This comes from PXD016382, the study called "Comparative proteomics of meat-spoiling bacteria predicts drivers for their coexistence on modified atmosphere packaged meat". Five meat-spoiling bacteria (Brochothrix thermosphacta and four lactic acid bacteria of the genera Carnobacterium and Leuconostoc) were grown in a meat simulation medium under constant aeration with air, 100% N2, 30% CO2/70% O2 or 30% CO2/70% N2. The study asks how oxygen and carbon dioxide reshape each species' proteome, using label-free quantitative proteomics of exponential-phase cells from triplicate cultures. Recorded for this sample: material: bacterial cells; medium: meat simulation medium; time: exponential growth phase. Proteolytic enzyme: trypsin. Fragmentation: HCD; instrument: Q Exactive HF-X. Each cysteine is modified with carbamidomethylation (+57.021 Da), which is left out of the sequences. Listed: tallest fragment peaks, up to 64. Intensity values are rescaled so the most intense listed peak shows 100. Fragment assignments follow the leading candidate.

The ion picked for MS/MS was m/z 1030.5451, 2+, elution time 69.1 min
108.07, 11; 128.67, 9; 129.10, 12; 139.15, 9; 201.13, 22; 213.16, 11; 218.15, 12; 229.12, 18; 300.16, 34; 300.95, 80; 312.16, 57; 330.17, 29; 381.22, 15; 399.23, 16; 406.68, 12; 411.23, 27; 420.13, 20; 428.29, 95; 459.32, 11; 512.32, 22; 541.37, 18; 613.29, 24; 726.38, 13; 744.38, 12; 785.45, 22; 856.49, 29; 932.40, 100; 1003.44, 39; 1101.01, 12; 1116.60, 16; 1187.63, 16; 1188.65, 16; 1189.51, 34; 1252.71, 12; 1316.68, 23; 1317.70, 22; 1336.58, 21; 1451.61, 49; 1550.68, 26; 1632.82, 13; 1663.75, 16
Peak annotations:
m/z 218.15: y2
m/z 428.29: y4
m/z 541.37: y5
m/z 785.45: y7
m/z 856.49: y8
m/z 1116.60: y10
m/z 1187.63: y11
m/z 1316.68: y12
m/z 229.12: b2
m/z 330.17: b3
m/z 744.38: b7
m/z 129.10: y1-H2O
m/z 312.16: b3-H2O
m/z 411.23: b4-H2O
m/z 613.29: b6-H2O
m/z 726.38: b7-H2O
m/z 201.13: a2
Candidate sequences:
- DLTVSDIEAM(+15.99)LADELPLAK (very high)
Chemical formula: C89H150N20O33S
Theoretical neutral mass: 2059.0395 Da
Bonds covered: 10 of 18
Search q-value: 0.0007
Protein: Rqc2 homolog RqcH (fbnA, A0A1D2KVW8)
Position in protein: 176-194
Organism: Brochothrix thermosphacta
Measured neutral mass: 2059.076 Da
Stretches of unproven order: D1-L2, V4-I7, M10-L11, D13-E14, P16-L17, A18-K19
Apparently also in the isolation window: EGLVLVDFWAPWCGPCR (2+), giving b3 300.16, y7 932.40, y9 1189.51, y10 1336.58, y11 1451.61, y12 1550.68